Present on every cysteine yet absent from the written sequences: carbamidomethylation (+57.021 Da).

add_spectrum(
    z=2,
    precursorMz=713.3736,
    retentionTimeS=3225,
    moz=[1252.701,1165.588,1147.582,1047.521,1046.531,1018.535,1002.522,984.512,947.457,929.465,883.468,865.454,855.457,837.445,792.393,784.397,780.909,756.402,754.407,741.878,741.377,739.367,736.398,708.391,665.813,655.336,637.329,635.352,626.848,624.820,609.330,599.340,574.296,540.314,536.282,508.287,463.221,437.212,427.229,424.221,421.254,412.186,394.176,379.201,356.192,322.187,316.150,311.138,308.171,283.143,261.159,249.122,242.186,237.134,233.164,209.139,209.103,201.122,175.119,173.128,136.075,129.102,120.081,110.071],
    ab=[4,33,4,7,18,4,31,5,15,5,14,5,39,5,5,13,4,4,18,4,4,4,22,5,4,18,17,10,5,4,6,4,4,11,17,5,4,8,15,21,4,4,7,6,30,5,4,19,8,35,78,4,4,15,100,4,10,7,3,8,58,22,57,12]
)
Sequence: LFYFTVDIAHVT
Confidence in the match: confident
Modifications: none | Monoisotopic mass: 1424.7340 Da | Bond coverage: 8 of 11 | Source protein: tRNA (adenine(37)-N6)-methyltransferase (TRMO, Q9BU70) | Protein positions: 396-407 | Neutral mass: 1424.733 Da | Order not shown by the fragments: L1-F2, H10-T12
Fragment matches:
- 233.164: a2
- 261.159: b2
- 136.075: Y immonium
- 120.081: F immonium
- 855.457: y8
- 283.143: FY-CO internal
- 1165.588: y10
- 1002.522: y9
- 356.192: y3
- 736.398: y7-H2O
- 424.221: b3
- 311.138: FY internal
- 754.407: y7
- 655.336: y6
- 637.329: y6-H2O
- 237.134: HV internal
- 427.229: y4
- 110.071: H immonium
- 540.314: y5
- 209.103: AH internal
- 308.171: AHV internal
- 437.212: DIAH internal
- 394.176: YFT-H2O internal
- 201.122: y2-H2O
- 322.187: IAH internal
- 837.445: y8-H2O
- 984.512: y9-H2O
- 249.122: FT internal
- 316.150: TVD internal
- 574.296: y10-H2O 2+
- 1147.582: y10-H2O
- 209.139: HV-CO internal
- 412.186: YFT internal
- 421.254: IAHV internal
- 463.221: FTVD internal

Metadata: The biological source of the sample is Homo sapiens. The data were collected using HCD fragmentation.